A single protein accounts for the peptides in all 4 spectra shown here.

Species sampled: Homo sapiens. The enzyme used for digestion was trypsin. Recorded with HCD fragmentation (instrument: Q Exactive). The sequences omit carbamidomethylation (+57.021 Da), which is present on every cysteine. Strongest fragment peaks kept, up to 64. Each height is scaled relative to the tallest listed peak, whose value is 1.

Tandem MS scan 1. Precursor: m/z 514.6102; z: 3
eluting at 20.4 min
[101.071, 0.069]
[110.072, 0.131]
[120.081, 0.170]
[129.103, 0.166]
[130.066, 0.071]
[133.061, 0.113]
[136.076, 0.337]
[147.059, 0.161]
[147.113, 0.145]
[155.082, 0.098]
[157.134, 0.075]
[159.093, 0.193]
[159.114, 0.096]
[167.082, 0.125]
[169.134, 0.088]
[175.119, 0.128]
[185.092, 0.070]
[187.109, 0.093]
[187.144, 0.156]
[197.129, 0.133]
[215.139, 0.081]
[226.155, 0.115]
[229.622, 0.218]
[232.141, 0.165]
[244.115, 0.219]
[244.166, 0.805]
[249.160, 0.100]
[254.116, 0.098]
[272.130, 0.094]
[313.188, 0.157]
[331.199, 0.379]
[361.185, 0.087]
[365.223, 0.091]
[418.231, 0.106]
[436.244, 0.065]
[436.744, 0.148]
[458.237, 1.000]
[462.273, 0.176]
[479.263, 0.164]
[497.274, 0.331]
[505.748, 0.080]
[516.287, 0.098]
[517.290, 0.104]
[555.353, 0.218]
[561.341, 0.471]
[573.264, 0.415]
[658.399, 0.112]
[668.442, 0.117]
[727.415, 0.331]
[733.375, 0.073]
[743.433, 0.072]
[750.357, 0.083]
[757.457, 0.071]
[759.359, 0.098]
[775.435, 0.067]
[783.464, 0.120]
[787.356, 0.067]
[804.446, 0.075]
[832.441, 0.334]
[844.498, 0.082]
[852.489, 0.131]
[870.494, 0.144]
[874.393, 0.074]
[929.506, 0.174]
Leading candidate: KELLALDSVDPEGR
Confidence: 99%
What each peak is:
- y(1)+, 175.119
- y(4)++, 229.622
- y(2)+, 232.141
- y(3)+, 361.185
- y(4)+, 458.237
- b(5)+, 555.353
- y(5)+, 573.264
- b(6)+, 668.442
- y(7)+, 759.359
- b(7)+, 783.464
- b(8)-H2O+, 852.489
- b(8)+, 870.494
- y(8)+, 874.393

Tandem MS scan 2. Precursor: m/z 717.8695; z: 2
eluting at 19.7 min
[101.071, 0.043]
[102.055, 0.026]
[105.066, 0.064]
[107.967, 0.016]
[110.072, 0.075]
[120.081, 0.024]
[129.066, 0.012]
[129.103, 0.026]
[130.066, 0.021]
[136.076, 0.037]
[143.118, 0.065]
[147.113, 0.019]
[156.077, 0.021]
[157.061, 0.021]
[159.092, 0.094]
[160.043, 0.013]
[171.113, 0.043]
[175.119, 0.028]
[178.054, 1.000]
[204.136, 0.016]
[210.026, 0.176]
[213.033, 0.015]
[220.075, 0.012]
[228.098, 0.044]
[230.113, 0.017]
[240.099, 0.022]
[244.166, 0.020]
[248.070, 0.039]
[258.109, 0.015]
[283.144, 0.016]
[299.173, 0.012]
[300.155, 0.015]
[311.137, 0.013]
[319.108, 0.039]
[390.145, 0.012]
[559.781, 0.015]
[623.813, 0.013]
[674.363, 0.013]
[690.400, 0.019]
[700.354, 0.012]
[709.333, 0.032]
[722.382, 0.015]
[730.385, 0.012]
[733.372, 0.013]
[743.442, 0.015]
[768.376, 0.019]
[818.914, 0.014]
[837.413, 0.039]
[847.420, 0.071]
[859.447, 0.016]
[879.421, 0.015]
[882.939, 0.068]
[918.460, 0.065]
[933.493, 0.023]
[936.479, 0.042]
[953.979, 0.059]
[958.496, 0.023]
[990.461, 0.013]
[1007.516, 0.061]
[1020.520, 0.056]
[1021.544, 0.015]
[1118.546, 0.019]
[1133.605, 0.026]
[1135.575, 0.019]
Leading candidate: GLEQAVDNFEGKK
Confidence: 90%
What each peak is:
- immonium Q, 101.071
- immonium E, 102.055
- immonium F, 120.081
- y(1)-H2O+, 129.103
- a(2)+, 143.118
- y(1)+, 147.113
- b(2)+, 171.113
- b(3)+, 300.155
- y(10)-NH3++, 559.781
- y(11)-H2O++, 623.813
- y(6)+, 722.382
- y(7)+, 837.413
- y(8)-H2O+, 918.460
- y(8)+, 936.479
- y(9)+, 1007.516
- y(10)-NH3+, 1118.546
- y(10)+, 1135.575

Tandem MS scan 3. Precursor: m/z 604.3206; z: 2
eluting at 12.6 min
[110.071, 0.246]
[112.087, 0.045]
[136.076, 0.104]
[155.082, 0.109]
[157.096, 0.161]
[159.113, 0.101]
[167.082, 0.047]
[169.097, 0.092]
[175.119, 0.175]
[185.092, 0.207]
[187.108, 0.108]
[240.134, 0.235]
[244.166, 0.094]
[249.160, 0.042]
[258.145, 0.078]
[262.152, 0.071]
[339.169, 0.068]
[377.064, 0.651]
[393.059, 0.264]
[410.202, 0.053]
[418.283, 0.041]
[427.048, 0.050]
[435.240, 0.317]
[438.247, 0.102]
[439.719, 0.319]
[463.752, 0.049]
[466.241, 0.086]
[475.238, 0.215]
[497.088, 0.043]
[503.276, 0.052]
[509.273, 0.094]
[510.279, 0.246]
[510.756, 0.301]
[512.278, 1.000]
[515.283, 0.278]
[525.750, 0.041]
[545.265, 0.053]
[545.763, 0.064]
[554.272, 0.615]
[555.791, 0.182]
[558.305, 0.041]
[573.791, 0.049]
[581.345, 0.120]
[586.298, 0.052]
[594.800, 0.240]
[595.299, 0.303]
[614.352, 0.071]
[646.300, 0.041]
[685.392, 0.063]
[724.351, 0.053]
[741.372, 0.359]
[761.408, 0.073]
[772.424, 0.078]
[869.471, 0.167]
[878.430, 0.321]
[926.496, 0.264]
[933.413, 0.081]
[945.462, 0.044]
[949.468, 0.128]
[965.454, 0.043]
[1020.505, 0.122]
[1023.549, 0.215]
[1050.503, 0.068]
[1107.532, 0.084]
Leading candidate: PSPGPSAVPSSPK
Confidence: 99%
What each peak is:
- a(2)+, 157.096
- b(2)-H2O+, 167.082
- b(2)+, 185.092
- int SAV-H2O, 240.134
- y(2)+, 244.166
- int SAV, 258.145
- b(4)+, 339.169
- int PGPSA, 410.202
- y(9)++, 435.240
- y(10)++, 463.752
- y(11)-H2O++, 503.276
- int PGPSAV, 509.273
- y(11)++, 512.278
- y(5)+, 515.283
- y(12)++, 555.791
- y(6)+, 614.352
- y(7)+, 685.392
- y(8)+, 772.424
- y(9)+, 869.471
- y(10)+, 926.496
- y(11)+, 1023.549

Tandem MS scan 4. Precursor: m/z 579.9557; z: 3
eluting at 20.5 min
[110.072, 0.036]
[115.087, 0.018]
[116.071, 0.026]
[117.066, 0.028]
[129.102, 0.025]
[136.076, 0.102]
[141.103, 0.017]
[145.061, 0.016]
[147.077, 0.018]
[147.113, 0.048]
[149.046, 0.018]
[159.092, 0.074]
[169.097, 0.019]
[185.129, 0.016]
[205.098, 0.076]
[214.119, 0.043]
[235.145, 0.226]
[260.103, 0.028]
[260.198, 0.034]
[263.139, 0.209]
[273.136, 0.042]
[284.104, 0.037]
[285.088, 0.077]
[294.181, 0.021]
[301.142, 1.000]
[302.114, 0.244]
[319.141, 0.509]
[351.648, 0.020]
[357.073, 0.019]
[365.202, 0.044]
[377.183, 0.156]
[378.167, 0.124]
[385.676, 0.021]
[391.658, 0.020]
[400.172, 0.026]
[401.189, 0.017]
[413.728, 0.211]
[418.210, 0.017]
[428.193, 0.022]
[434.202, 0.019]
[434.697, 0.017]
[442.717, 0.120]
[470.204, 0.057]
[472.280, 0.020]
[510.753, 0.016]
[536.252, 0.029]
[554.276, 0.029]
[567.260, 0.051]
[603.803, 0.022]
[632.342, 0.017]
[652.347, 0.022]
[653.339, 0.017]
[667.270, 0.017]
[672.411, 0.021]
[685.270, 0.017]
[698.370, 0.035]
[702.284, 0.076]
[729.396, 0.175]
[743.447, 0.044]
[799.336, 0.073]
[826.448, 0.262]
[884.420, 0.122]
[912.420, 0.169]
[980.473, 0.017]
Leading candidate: SGNGDRDPLPPGWEIK
Confidence: 99%
What each peak is:
- a(2)+, 117.066
- y(1)-H2O+, 129.102
- b(2)+, 145.061
- y(1)+, 147.113
- immonium W, 159.092
- y(2)+, 260.198
- b(7)++, 351.648
- y(6)++, 365.202
- b(8)-NH3++, 391.658
- b(8)++, 400.172
- y(7)++, 413.728
- int PGWE, 470.204
- int PPGWE, 567.260
- y(5)+, 632.342
- b(7)+, 702.284
- y(6)+, 729.396
- b(8)+, 799.336
- y(7)+, 826.448
- a(9)+, 884.420
- b(9)+, 912.420

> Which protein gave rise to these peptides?
BAG family molecular chaperone regulator 3 (BAG3, O95817).

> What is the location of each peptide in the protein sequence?
SGNGDRDPLPPGWEIK (14-29), PSPGPSAVPSSPK (376-388), GLEQAVDNFEGKK (434-446), KELLALDSVDPEGR (460-473).

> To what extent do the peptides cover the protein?
10% of the protein: 56 of 575 residues.